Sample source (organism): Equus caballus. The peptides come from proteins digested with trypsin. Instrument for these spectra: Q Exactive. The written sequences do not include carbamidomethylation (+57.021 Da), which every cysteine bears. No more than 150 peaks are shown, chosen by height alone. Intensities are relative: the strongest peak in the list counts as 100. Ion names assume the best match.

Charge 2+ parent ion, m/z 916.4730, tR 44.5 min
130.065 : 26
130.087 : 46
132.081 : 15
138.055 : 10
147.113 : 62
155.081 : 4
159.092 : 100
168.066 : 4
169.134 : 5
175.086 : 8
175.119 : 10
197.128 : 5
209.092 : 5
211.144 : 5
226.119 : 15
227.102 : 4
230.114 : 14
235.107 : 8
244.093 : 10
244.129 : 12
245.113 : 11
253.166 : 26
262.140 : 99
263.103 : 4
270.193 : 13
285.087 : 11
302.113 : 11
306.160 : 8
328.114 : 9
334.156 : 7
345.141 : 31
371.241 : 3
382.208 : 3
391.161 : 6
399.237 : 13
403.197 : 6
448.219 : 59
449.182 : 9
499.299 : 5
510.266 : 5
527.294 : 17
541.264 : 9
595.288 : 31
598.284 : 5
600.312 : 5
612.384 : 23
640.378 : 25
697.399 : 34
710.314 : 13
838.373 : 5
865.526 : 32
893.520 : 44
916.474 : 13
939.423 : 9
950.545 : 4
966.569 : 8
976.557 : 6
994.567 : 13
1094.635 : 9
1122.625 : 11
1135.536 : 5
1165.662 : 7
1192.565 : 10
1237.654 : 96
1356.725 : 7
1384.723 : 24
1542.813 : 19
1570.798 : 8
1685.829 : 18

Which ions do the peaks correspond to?
147.113 y1; 262.140 y2; 448.219 y3; 595.288 y4; 710.314 y5; 838.373 y6; 939.423 y7; 1135.536 y9; 1192.565 y10; 270.193 b2; 399.237 b3; 527.294 b4; 640.378 b5; 697.399 b6; 893.520 b8; 994.567 b9; 1122.625 b10; 1237.654 b11; 1384.723 b12; 1570.798 b13; 1685.829 b14; 130.087 y1-NH3; 244.129 y2-H2O; 245.113 y2-NH3; 253.166 b2-NH3; 382.208 b3-NH3; 510.266 b4-NH3; 976.557 b9-H2O; 371.241 a3; 499.299 a4; 612.384 a5; 865.526 a8; 966.569 a9; 1094.635 a10; 1356.725 a12; 1542.813 a13; 916.474 parent++; 155.081 internal-GP; 169.134 internal-PV-CO; 197.128 internal-PV; 230.114 internal-TQ; 235.107 internal-DF-CO; 244.093 internal-QD; 263.103 internal-DF; 302.113 internal-WD; 306.160 internal-FW-CO; 334.156 internal-FW; 345.141 internal-TQD; 391.161 internal-QDF; 449.182 internal-DFW; 541.264 internal-PVTQD; 159.092 imm. W

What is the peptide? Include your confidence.
LREQLGPVTQDFWDK
Certainty: 0.99
Runners-up: none

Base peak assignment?
m/z 159.092: imm. W, the immonium ion of tryptophan.

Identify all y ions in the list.
y1, y2, y3, y4, y5, y6, y7, y9 and y10.

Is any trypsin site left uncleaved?
Cleavage was missed after R2, for a total of 1.